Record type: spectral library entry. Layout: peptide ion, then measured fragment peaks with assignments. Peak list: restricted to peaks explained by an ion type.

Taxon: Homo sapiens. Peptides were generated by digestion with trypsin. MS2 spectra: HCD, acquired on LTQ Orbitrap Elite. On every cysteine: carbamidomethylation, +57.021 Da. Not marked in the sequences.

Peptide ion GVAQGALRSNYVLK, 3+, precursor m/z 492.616
129.102 999 a2
130.086 98 y1-NH3
136.076 70 immonium Y
147.113 195 y1
157.097 253 b2
200.103 86 internal-AQ
228.134 36 b3
242.186 21 y2-H2O
257.124 15 internal-AQG
260.197 182 y2
359.265 25 y3
496.793 23 y8++
532.312 21 y9++
560.826 201 y10++
615.849 15 y11-H2O++
616.344 77 y11-NH3++
624.856 124 y11++
651.862 35 y12-NH3++
660.375 349 y12++
1120.653 47 y10
How sure: near certain, 99%

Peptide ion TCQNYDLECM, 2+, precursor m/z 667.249
133.043 844 immonium C(cam)
136.076 176 immonium Y
150.058 422 y1
244.075 191 b2-H2O
262.085 277 b2
292.078 326 y2-H2O
310.089 999 y2
358.162 43 internal-DLE
390.144 140 b3
393.138 77 internal-NYD
403.138 105 internal-CQN
406.171 63 internal-QNY
421.121 49 y3-H2O
487.156 67 b4-NH3
521.198 142 internal-QNYD
566.203 75 internal-CQNY
650.228 54 b5-NH3
765.247 94 b6-NH3
782.276 289 b6
877.359 51 b7-H2O
878.339 84 b7-NH3
How sure: near certain, 99%